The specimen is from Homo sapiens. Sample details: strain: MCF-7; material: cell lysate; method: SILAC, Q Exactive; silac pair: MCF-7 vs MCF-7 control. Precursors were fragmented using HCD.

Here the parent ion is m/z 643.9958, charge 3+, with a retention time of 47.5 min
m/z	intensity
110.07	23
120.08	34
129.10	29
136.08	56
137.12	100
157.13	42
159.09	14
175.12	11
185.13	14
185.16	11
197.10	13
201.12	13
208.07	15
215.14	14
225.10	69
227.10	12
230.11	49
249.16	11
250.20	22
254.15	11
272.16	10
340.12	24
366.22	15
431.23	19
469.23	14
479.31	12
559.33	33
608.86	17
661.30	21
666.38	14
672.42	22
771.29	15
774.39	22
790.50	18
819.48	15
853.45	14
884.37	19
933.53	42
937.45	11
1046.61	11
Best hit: SHDASTN[+0.9840]GLINFIKQQR
Estimated probability: 99%
Chemical formula: C82H132N26O28; Calculated monoisotopic mass: 1928.9704 Da; Share of listed intensity explained: 42%; Cleavages seen: 12 of 16; Taxon: Homo sapiens; Measured neutral mass: 1928.966 Da; Residues whose order the peaks leave open: S1-H2, A4-T6
Identified fragments:
225.10,b2
933.53,y7
120.08,F immonium
559.33,y4
340.12,b3
110.07,H immonium
672.42,y5
884.37,b9
431.23,y3
608.86,y10++
771.29,b8
819.48,y6
853.45,y15++
666.38,y11++
197.10,a2
175.12,y1
1046.61,y8